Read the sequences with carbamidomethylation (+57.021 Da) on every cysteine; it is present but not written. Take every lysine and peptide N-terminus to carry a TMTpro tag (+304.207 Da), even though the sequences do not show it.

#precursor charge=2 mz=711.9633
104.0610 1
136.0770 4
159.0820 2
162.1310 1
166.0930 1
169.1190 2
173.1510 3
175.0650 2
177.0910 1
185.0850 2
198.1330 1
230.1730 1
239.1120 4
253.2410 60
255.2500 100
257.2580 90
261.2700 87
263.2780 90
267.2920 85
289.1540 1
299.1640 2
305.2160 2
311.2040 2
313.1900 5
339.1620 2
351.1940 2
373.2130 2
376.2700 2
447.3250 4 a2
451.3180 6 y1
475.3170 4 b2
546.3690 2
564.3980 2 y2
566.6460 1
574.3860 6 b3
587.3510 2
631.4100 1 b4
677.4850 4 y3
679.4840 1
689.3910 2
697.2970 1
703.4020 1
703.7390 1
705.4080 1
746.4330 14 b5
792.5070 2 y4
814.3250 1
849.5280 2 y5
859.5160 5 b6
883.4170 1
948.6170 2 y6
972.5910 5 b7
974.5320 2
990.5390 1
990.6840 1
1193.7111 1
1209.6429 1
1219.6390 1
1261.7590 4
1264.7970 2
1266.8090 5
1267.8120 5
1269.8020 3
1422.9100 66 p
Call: GLVGDIIK
How sure: very likely, 90%
Runners-up: none close
Modified residues: only the fixed ones | Molecular formula: C53[13C]14H117N11[15N]4O17 | Matched intensity: 17% | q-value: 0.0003 | Organism: Cricetulus griseus | Neutral mass: 1421.912 Da | Order taken from the database: G1-L2

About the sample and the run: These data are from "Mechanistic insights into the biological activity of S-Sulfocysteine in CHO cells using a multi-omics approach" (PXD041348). The specimen is from Cricetulus griseus. Digestion was done with trypsin. Acquired on timsTOF Pro.